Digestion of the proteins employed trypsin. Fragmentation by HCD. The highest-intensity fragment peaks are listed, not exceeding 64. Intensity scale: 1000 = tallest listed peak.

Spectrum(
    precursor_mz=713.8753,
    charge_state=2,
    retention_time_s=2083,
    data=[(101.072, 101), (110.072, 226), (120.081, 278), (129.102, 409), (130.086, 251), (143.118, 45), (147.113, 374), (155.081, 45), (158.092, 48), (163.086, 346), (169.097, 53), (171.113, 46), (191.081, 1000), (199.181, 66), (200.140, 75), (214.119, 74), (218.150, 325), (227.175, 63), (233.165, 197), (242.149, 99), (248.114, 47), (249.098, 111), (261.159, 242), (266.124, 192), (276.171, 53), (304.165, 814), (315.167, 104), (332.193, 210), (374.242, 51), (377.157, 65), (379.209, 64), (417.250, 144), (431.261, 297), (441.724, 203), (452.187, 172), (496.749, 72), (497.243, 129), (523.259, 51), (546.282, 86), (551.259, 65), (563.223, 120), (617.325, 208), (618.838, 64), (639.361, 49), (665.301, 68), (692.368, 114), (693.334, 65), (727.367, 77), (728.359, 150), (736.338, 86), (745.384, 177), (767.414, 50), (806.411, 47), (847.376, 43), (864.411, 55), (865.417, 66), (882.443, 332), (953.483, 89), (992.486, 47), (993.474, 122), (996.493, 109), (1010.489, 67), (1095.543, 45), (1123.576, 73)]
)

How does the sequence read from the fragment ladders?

Given a precursor m/z of 713.8753 and a charge of 2+, the neutral mass equals 1425.736 Da.

The y-ion series, read from the C-terminus, with a start of 19.018 (water plus a proton):
y1 147.113: +128.095 = K
y2 218.150: +71.037 = A
y3 332.193: +114.043 = N
y4 431.261: +99.068 = V
y5 546.282: +115.021 = D
y6 617.325: +71.043 = A
y7 745.384: +128.059 = Q
y8 882.443: +137.059 = H
y10 1123.576: +241.133 = a gap that fits L/I + Q (order open)
From the final y ion to the whole peptide (MH+): 303.17 = a gap that fits F + R (order open)

We read the b series from the N-terminus, starting from a proton (1.007):
b1 191.081: +190.074 = F with the terminal +43.01
b2 304.165: +113.084 = L/I
b3 417.250: +113.085 = L/I
b 996.493: +579.243 = an unread stretch

Between the cleavages of b 417.250 and y 882.443, by the precursor mass: 128.06 = Q

[Carbamyl]-FLLQHQADVNAK is the matched peptide, and its calculated mass is 1425.736 Da. Caveat: nothing in these steps tells L from I.

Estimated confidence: very strong, 99%
Matched peaks: 147.11 is y1 | 218.15 is y2 | 332.19 is y3 | 431.26 is y4 | 546.28 is y5 | 617.33 is y6 | 745.38 is y7 | 882.44 is y8 | 441.72 is y8^2+ | 1123.58 is y10 | 618.84 is y11^2+ | 191.08 is b1 | 304.17 is b2 | 417.25 is b3 | 996.49 is b8 | 129.10 is y1-H2O | 130.09 is y1-NH3 | 200.14 is y2-H2O | 315.17 is y3-NH3 | 727.37 is y7-H2O | 728.36 is y7-NH3 | 865.42 is y8-NH3 | 992.49 is y9-H2O | 993.47 is y9-NH3 | 496.75 is y9-H2O^2+ | 497.24 is y9-NH3^2+ | 163.09 is a1 | 276.17 is a2 | 199.18 is internal LL-CO | 214.12 is internal VN | 227.18 is internal LL | 242.15 is internal LQ | 266.12 is internal QH | 379.21 is internal LQH | 452.19 is internal HQAD | 101.07 is imm. Q | 110.07 is imm. H | 120.08 is imm. F